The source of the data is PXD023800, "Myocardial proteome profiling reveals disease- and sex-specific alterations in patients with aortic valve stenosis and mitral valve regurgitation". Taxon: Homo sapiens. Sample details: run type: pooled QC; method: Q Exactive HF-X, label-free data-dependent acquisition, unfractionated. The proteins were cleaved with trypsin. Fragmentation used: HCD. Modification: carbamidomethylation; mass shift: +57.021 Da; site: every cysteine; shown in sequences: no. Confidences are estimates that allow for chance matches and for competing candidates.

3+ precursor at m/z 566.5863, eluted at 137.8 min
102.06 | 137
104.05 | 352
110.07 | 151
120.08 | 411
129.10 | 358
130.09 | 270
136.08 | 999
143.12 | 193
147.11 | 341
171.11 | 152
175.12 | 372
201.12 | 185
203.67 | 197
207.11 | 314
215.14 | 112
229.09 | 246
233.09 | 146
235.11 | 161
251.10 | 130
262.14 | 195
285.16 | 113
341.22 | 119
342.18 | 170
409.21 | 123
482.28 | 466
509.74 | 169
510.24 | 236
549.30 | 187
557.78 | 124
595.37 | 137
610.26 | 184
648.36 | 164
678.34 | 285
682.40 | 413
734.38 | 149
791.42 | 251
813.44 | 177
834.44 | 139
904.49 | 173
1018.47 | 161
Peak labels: 175.12 (y1 +R), 482.28 (y4 +GIH), 595.37 (y5 +L), 682.40 (y6 +S), 813.44 (y7 +M), 251.10 (a2), 104.05 (Imm-M), 110.07 (Imm-H), 136.08 (Imm-Y)
ID: YDVM[Oxidation]NDMMSLGIHR (55%); alternatively YDVMNDM[Oxidation]MSLGIHR (30%)
Same sequence; the site is what is uncertain.
Source protein: 2-methoxy-6-polyprenyl-1,4-benzoquinol methylase, mitochondrial (COQ5, Q5HYK3)
Protein positions: 79-92
Observed mass: 1696.737 Da